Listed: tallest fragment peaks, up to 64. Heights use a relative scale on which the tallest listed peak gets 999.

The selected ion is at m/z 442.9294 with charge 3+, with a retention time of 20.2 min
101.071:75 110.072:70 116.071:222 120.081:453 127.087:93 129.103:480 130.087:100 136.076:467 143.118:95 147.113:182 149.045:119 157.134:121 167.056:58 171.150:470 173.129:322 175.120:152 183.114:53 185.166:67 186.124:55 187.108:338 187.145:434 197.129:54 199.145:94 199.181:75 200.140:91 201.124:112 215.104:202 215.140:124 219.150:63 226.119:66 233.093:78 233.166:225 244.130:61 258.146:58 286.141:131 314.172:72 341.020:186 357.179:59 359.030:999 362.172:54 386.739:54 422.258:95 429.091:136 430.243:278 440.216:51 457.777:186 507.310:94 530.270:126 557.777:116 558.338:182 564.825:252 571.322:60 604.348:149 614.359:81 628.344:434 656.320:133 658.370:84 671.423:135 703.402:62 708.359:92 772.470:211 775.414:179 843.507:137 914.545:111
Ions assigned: 171.150 [a2], 175.120 [y1], 199.145 [b2], 226.119 [AAT-18 internal], 244.130 [AAT internal], 286.141 [DVA internal], 314.172 [b3], 357.179 [DVAA internal], 386.739 [y7^2], 422.258 [y8^2], 430.243 [y4], 457.777 [y9^2], 507.310 [y10^2], 558.338 [y5], 564.825 [y11^2], 614.359 [y12^2], 671.423 [y6], 772.470 [y7], 843.507 [y8], 914.545 [y9]
Top candidate: VVDVAATIKPSAR
Match probability: 99%
Next best: n/a
Chemical formula: C58H103N17O18 | Calculated monoisotopic mass: 1325.7667 Da | Neutral mass: 1325.766 Da

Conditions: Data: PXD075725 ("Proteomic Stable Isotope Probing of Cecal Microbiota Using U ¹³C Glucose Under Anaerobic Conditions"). The sample: organism: mouse cecal microbiota; treatment: 100% U-13C glucose labelling; medium: deoxygenated M9 medium with 0.3 g/L sodium thioglycolate; setting: anaerobic incubation. Cleavage enzyme: trypsin. How were the spectra acquired? On Orbitrap Fusion Lumos, using HCD.